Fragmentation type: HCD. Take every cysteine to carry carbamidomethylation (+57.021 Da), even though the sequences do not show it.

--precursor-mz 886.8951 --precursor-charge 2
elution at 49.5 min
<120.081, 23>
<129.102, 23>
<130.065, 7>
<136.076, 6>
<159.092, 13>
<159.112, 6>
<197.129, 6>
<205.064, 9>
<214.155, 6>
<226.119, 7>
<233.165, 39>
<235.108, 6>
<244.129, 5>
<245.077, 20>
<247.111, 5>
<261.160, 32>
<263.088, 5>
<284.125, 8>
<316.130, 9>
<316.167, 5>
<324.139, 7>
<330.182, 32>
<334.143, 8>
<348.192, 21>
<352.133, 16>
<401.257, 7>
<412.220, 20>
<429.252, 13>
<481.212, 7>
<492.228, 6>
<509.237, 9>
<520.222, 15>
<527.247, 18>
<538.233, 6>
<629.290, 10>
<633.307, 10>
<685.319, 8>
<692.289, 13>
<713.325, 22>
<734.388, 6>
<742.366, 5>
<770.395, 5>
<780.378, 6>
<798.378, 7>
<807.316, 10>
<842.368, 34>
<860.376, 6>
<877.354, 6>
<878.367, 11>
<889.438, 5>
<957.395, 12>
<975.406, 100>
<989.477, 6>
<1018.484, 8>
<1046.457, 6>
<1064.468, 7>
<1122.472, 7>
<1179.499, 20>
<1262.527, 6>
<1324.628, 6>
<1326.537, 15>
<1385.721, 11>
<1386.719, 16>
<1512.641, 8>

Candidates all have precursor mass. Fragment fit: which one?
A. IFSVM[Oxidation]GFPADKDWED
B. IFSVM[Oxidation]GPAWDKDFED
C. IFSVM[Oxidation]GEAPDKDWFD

A = IFSVM[Oxidation]GFPADKDWED. Per candidate, the matched b and y ions number 12 for A, 7 for B and 6 for C.

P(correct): 99%
Fragment matches: y2 +ED at 263.088, y5 +KDW at 692.289, y6 +D at 807.316, y8 +PA at 975.406, y9 +F at 1122.472, y10 +G at 1179.499, y11 +M[Oxidation] at 1326.537, y13 +SV at 1512.641, b2 +IF at 261.160, b3 +S at 348.192, b7 at 798.378, b12 at 1324.628, y2-H2O at 245.077, y8-H2O at 957.395, y11-CH4SO at 1262.527, b3-H2O at 330.182, b4-H2O at 429.252, b6-H2O at 633.307, b7-CH4SO at 734.388, b7-H2O at 780.378, a2 at 233.165, a7 at 770.395, int(M[Oxidation]G) at 205.064, int(FS) at 235.108, int(DK) at 244.129, int(VM[Oxidation]) at 247.111, int(PAD) at 284.125, int(WE) at 316.130, int(FPA) at 316.167, int(SVM[Oxidation]) at 334.143, int(M[Oxidation]GF) at 352.133, int(PADK) at 412.220, int(FSVM[Oxidation]) at 481.212, int(PADKD) at 527.247, int(PADKDW) at 713.325, imm. F at 120.081, imm. W at 159.092